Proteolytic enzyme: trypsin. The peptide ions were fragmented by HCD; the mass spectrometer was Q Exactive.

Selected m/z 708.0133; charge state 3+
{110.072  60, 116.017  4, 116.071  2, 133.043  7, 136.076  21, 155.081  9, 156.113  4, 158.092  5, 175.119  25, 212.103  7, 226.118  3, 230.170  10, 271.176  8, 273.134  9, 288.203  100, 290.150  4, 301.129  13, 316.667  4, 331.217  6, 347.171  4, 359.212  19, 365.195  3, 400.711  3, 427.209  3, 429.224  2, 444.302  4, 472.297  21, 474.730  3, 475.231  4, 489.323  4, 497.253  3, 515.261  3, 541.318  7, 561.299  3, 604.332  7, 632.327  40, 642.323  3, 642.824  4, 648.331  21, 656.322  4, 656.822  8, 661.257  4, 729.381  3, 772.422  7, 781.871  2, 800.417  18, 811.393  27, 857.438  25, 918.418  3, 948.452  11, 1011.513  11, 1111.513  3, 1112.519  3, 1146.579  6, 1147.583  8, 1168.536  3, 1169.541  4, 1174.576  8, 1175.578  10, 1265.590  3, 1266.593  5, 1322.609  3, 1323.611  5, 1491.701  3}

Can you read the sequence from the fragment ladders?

The precursor sits at m/z 708.0133 with charge 3+, so the neutral mass is 2121.018 Da.

y ions in order from the C-terminus, measured from water plus a proton (19.018):
y1 175.119: +156.101 = R
y2 288.203: +113.084 = L/I
y? 561.299: +273.096 = a gap that may be C(+57.02) + L/I, or S + W (this step gives no order)
y? 648.331: +87.032 = S
y? 811.393: +163.062 = Y
y? 948.452: +137.059 = H
y? 1111.513: +163.061 = Y
y? 1168.536: +57.023 = G
y? 1265.590: +97.054 = P
y? 1322.609: +57.019 = G
From the final y ion to the whole peptide (MH+): 799.42 = residues left unassigned

From the N-terminus, the b series, with one proton (1.007) as its origin:
b1 359.212: +358.205 = E with the terminal +229.16
b2 472.297: +113.085 = L/I
b3 632.327: +160.030 = C(+57.02)
b4 729.381: +97.054 = P
b5 800.417: +71.036 = A
b6 857.438: +57.021 = G
b8 1011.513: +154.075 = a gap that may be G + P (this step gives no order)
b9 1174.576: +163.063 = Y

Together the steps give (tmt)-ELC(cam)PAGPGYHYS[273.096]LR, with each open stretch written as its mass. Each L may be isoleucine.

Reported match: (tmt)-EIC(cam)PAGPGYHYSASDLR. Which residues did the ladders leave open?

- ASD: calculated 273.096, observed 273.096
The whole peptide comes to 2121.015 Da, against 2121.018 measured.

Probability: 0.99
Peak labels:
ion	m/z
y1	175.119
y2	288.203
y5	561.299
y6	648.331
y7	811.393
y8	948.452
y8²⁺	474.730
y9	1111.513
y10	1168.536
y11	1265.590
y12	1322.609
b1	359.212
b2	472.297
b3	632.327
b4	729.381
b5	800.417
b6	857.438
b8	1011.513
b9	1174.576
b10²⁺	656.322
y1-NH3	158.092
y2-NH3	271.176
a1	331.217
a2	444.302
a3	604.332
a5	772.422
a9	1146.579
int(GP)	155.081
int(GPG)	212.103
int(PAG)	226.118
int(YH-CO)	273.134
int(YH)	301.129
imm H	110.072
imm C(cam)	133.043
imm Y	136.076
intact tag	230.170
y9 13C	1112.519
y10 13C	1169.541
b9 13C	1175.578